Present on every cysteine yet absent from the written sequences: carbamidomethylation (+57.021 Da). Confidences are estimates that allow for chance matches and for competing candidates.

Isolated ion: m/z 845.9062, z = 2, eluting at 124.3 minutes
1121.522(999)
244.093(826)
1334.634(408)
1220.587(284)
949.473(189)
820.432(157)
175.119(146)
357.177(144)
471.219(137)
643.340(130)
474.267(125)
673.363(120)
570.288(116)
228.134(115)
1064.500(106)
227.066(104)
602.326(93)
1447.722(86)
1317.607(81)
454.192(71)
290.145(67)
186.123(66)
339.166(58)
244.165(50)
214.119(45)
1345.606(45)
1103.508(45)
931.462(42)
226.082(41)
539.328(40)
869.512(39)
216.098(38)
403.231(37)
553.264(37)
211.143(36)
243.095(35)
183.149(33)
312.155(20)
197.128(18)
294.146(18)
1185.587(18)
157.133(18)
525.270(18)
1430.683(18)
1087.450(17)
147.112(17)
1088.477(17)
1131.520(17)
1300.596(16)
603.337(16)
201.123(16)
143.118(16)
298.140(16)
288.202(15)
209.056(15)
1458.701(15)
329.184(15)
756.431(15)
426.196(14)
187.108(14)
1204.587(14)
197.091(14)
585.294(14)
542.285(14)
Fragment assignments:
175.119	y1
290.145	y2
403.231	y3
474.267	y4
602.326	y5
673.363	y6
820.432	y7
949.473	y8
1064.500	y9
1121.522	y10
1220.587	y11
1334.634	y12
1447.722	y13
244.093	b2
357.177	b3
471.219	b4
570.288	b5
585.294	y5-NH3
931.462	y8-H2O
1103.508	y10-H2O
1317.607	y12-NH3
1430.683	y13-NH3
226.082	b2-H2O
227.066	b2-NH3
339.166	b3-H2O
454.192	b4-NH3
553.264	b5-NH3
216.098	a2
329.184	a3
186.123	internal NV-CO
214.119	internal NV
228.134	internal IN
Candidate peptides:
- DQINVGDEFAQAIDR [99%]
Mods: none | Elemental formula: C71H111N21O27 | Theoretical neutral mass: 1689.7958 Da | Mass error: +1.2 ppm | Cleavages seen: 13 of 14 | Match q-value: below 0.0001 | Species: Bdellovibrio bacteriovorus | Neutral mass: 1689.798 Da | Residues the ladder does not order: D1-Q2

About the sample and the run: Conditions of this sample: organism: Bdellovibrio bacteriovorus; material: cells; extract: whole cell extract; method: Q Exactive, HCD, 120 min gradient. Digestion: trypsin. Fragmentation was done with HCD.